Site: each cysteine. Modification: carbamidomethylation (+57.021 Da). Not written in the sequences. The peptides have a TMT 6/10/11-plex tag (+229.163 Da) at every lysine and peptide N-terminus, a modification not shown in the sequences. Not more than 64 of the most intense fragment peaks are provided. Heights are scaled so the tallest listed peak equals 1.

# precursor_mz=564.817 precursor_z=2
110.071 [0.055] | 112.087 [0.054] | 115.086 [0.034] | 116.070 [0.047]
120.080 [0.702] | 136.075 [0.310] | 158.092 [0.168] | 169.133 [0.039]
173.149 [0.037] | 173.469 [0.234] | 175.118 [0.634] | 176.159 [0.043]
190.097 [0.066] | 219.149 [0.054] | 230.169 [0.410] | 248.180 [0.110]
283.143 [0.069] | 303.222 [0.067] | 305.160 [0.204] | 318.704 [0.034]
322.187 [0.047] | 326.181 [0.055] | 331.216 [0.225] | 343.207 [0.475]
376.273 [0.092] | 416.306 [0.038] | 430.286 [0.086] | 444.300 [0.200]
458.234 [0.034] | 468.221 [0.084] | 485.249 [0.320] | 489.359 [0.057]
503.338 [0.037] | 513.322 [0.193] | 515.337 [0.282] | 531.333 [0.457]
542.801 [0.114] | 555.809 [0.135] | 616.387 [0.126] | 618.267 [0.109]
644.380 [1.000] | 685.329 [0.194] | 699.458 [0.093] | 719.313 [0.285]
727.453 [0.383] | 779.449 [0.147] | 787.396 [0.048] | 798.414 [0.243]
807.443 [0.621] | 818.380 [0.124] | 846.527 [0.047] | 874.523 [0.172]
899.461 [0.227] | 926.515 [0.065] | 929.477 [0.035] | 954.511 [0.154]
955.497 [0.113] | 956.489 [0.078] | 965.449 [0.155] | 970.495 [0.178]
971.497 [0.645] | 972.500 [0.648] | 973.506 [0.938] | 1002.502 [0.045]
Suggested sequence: TIAEYFR
How sure: confident
Modified residues: only the fixed ones | Elemental formula: C50[13C]4H82N11[15N]O14 | Calculated monoisotopic mass: 1127.6178 Da | Intensity explained: 49% | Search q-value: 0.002 | Observed mass: 1127.619 Da | Peptide ends: one end was not made by the enzyme | Residues whose order the peaks leave open: none
Ion assignments: 175.118 -> y1+ +R, 322.187 -> y2+ +F, 485.249 -> y3+ +Y, 685.329 -> y5+ +AE, 798.414 -> y6+ +I, 331.216 -> b1+ +T, 444.300 -> b2+ +I, 515.337 -> b3+ +A, 644.380 -> b4+ +E, 807.443 -> b5+ +Y, 954.511 -> b6+ +F, 158.092 -> y1-NH3+, 305.160 -> y2-NH3+, 468.221 -> y3-NH3+, 303.222 -> a1+, 416.306 -> a2+, 616.387 -> a4+, 779.449 -> a5+, 926.515 -> a6+, 555.809 -> p-H2O++, 112.087 -> immonium R-NH3, 120.080 -> immonium F, 136.075 -> immonium Y, 230.169 -> whole tag

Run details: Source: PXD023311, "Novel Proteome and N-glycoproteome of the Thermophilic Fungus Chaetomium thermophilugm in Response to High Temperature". The biological material was derived from Thermochaetoides thermophila. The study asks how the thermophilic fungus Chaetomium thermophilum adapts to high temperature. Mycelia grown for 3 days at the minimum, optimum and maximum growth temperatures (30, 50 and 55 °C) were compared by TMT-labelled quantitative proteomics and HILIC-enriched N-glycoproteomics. Sample details: strain: CGMCC 3.17990; material: mycelium; medium: CCM medium; time: 3 days growth; temperature: 30, 50 and 55 °C mixed in one TMT set; fraction: 16. Digestion protease: trypsin. Precursors were fragmented using HCD; instrument: Q Exactive Plus.